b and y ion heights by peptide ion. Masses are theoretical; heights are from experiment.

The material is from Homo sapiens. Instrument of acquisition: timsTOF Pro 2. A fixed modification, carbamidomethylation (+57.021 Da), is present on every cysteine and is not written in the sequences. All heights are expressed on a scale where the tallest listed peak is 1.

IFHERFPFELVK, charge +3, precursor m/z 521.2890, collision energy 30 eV
359.265 0.52 = y3
366.718 0.77 = y6 2+
415.719 0.20 = b6 2+
527.261 0.67 = b4
582.824 1.00 = y9 2+
651.354 0.82 = y10 2+
658.843 0.38 = b10 2+
683.362 0.36 = b5
830.431 0.93 = b6
1203.595 0.16 = b9
1316.679 0.46 = b10

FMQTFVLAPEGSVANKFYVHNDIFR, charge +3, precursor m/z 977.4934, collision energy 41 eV
279.116 0.39 = b2
407.175 0.18 = b3
435.271 0.56 = y3
508.222 1.00 = b4
655.291 0.52 = b5
754.359 0.38 = b6
801.400 0.18 = y6
855.442 0.47 = y14 2+
867.443 0.09 = b7
900.469 0.08 = y7
938.480 0.17 = b8
997.000 0.85 = y17 2+
1032.519 0.40 = y18 2+
1063.532 0.61 = y8
1089.061 0.38 = y19 2+
1138.595 0.31 = y20 2+
1212.129 0.20 = y21 2+
1262.653 0.52 = y22 2+
1326.682 0.33 = y23 2+
1407.698 0.26 = b13
1523.775 0.08 = y12

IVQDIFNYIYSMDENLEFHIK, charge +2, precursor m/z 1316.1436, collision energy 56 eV
397.256 1.00 = y3
456.245 0.53 = b4
544.324 0.30 = y4
569.329 0.52 = b5
673.367 0.47 = y5
716.398 0.29 = b6
786.451 0.27 = y6
830.441 0.34 = b7
900.494 0.24 = y7
993.504 0.61 = b8
1029.536 0.78 = y8
1106.588 0.50 = b9
1144.563 0.11 = y9
1275.604 0.31 = y10
1362.636 0.11 = y11
1525.699 0.13 = y12
1638.783 0.28 = y13